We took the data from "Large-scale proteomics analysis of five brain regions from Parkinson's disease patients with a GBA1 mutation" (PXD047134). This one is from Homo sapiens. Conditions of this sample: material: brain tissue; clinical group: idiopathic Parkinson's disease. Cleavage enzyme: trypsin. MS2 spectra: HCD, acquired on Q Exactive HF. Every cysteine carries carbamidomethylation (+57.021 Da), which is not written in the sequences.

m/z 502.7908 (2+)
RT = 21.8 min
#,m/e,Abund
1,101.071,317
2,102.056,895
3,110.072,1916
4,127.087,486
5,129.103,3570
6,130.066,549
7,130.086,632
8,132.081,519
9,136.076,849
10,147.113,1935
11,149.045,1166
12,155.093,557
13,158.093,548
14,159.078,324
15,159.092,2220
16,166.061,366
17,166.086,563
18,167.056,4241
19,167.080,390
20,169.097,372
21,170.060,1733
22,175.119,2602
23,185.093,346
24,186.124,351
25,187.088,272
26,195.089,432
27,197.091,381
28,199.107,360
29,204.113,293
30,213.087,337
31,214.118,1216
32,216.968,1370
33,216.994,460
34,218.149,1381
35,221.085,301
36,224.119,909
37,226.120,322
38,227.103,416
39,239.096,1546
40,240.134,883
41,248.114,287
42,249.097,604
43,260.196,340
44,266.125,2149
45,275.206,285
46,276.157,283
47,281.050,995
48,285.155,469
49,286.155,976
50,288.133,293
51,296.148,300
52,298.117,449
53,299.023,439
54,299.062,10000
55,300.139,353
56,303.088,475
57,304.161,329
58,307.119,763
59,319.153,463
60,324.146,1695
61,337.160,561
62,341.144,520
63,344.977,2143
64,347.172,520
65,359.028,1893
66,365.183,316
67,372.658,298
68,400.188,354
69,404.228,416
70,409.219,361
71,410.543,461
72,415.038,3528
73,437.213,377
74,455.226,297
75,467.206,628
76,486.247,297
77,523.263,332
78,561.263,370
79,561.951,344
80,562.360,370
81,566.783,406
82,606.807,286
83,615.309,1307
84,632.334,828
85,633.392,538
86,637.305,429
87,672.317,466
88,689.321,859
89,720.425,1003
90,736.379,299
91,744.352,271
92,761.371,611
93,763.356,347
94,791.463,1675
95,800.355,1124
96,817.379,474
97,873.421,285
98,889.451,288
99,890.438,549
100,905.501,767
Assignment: VNASASSLKK (fairly high, 90%)
Mods: none
Molecular formula: C42H77N13O15
Mass error: +0.8 ppm
Share of listed intensity explained: 15%
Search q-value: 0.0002
Protein: Fascin (FSCN1, Q16658)
Location: 33-42
Observed mass: 1003.567 Da
Stretches of unproven order: S6-L8
Assignments: 147.113 is y1, 275.206 is y2, 562.360 is y5, 633.392 is y6, 720.425 is y7, 791.463 is y8, 905.501 is y9, 214.118 is b2, 285.155 is b3, 129.103 is y1-H2O, 130.086 is y1-NH3, 197.091 is b2-NH3, 186.124 is a2